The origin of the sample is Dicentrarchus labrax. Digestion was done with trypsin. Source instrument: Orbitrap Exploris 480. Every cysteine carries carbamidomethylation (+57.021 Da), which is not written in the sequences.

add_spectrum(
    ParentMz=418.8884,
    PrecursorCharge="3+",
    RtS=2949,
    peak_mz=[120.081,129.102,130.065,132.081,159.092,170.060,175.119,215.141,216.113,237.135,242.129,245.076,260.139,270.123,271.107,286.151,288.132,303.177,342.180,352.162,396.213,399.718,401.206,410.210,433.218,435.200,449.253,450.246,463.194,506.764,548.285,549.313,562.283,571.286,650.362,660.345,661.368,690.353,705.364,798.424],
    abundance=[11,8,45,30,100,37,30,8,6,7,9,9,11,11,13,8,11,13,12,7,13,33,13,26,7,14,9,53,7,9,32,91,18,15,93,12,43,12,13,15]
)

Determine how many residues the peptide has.
The peptide is 10 residues long.

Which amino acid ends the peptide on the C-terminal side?
Arginine, i.e. R.

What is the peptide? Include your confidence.
  IEDVHLLMER (99%)

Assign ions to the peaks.
175.119  y1
215.141  a2
286.151  y2-H2O
352.162  DVH internal
399.718  y6++
435.200  y3
449.253  y7++
506.764  y8++
548.285  y4
562.283  y9-H2O++
571.286  y9++
661.368  y5
798.424  y6

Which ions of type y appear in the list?
y1, y3, y4, y5, y6, y7, y8 and y9.